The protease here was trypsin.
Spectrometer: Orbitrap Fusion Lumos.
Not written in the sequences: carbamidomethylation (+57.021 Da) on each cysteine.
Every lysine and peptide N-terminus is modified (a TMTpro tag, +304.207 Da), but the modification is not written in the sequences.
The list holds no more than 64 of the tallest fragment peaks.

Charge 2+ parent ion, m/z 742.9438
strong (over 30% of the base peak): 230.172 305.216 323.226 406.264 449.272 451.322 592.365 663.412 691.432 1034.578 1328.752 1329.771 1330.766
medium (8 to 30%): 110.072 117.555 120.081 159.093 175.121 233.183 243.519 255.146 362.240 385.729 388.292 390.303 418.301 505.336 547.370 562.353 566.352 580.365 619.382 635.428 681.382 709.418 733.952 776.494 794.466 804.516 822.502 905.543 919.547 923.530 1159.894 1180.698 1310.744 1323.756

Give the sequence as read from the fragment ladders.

The precursor appears at m/z 742.9438 with charge 2+; its neutral mass is 1483.873 Da.

From the C-terminus, the y series, with water plus one proton (19.018) as its origin:
y1 451.322: +432.304 = K(+304.21)
y2 580.365: +129.043 = E
y3 709.418: +129.053 = E
y4 822.502: +113.084 = L/I
y5 923.530: +101.028 = T
Gap from the last y ion to MH+: 561.35 = possibly R + T, after taking off the terminal +304.21 (order not shown)

b series, reading in from the N-terminus, initial value a proton (1.007):
b1 362.240: +361.233 = G with the terminal +304.21
b2 449.272: +87.032 = S
b3 562.353: +113.081 = L/I
b4 663.412: +101.059 = T
b5 776.494: +113.082 = L/I
b6 905.543: +129.049 = E
b7 1034.578: +129.035 = E
Delta (MH+ - H2O - last b): 432.29 = K(+304.21)

Peptide: GSLTLEEK | calculated mass: 1483.874 Da. The steps do not tell L from I, so the letters chosen there are not shown by the ladders.

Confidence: 0.90
Fragment matches: 305.216: whole tag, 362.240: b1, 449.272: b2, 451.322: y1, 562.353: b3, 580.365: y2, 663.412: b4, 709.418: y3, 733.952: parent-H2O++, 776.494: b5, 822.502: y4, 905.543: b6, 923.530: y5, 1034.578: b7